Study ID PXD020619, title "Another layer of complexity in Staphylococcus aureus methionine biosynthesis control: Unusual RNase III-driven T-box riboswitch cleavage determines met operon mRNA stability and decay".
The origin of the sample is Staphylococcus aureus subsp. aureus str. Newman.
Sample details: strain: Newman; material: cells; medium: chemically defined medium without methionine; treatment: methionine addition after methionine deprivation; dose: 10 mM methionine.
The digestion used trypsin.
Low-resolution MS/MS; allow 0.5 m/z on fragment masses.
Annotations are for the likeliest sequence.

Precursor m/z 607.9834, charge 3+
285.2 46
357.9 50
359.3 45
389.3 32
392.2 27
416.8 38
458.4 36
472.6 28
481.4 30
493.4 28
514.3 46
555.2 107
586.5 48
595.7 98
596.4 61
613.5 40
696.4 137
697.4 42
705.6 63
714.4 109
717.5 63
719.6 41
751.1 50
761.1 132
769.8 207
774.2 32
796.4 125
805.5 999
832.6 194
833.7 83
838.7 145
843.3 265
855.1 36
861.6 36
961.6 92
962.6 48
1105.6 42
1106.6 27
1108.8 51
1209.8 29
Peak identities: y3 at 389.3; y6 at 717.5; y6^2 at 359.3; y7 at 832.6; y7^2 at 416.8; y8 at 961.6; y8^2 at 481.4; y9 at 1108.8; y9^2 at 555.2; y10 at 1209.8; y12^2 at 705.6; y13^2 at 769.8; y14^2 at 843.3; b2 at 285.2; b4 at 514.3; b5 at 613.5; b6 at 714.4; b6^2 at 357.9; b7 at 861.6; b9 at 1105.6; b13^2 at 774.2; b14^2 at 838.7; y5-H2O at 586.5; b6-H2O or y12-H2O^2 at 696.4; y7 M+1 at 833.7; y8 M+1 at 962.6; b9 M+1 at 1106.6
Interpretation: HFQTVTFEDLSKLEK
Posterior probability: 99%
Modified residues: none
Calculated mass: 1820.9309 Da
Precursor error: -1.4 ppm
Explained intensity: 55%
Backbone bonds with an ion: 12 of 14
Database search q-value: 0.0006
Measured neutral mass: 1820.928 Da
Order not fixed by the main ion series: L10-K12